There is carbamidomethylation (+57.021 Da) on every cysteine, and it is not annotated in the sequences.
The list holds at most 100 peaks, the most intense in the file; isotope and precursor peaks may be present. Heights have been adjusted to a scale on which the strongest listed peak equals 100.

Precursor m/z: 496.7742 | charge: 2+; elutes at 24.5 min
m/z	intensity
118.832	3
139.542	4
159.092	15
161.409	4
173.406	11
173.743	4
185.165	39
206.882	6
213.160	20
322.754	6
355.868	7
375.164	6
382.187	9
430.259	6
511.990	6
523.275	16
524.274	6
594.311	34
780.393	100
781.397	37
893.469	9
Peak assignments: 523.275 y5; 594.311 y6; 780.393 y7; 893.469 y8; 213.160 b2; 382.187 y7-NH3^2+; 185.165 a2; 159.092 Imm-W; 524.274 y5 isotope; 781.397 y7 isotope
Candidates:
1) VLWASTSTK, 99%
Formula: C45H73N11O14
Calculated mass: 991.5338 Da
Error: +0.0 ppm
Intensity explained: 82%
Bonds covered: 4 of 8
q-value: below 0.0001
From protein: Transaldolase (tal, A0A0D8FYC5)
Position in protein: 256-264
Measured neutral mass: 991.534 Da
Residues the ladder does not order: S5-K9

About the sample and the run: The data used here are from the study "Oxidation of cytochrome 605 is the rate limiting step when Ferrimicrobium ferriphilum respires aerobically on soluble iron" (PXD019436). The biological source of the sample is Ferrimicrobium acidiphilum DSM 19497. Experimental condition: strain: DSM 19497; material: cells. Cleaved with trypsin. Fragmentation: HCD; instrument: Orbitrap Fusion.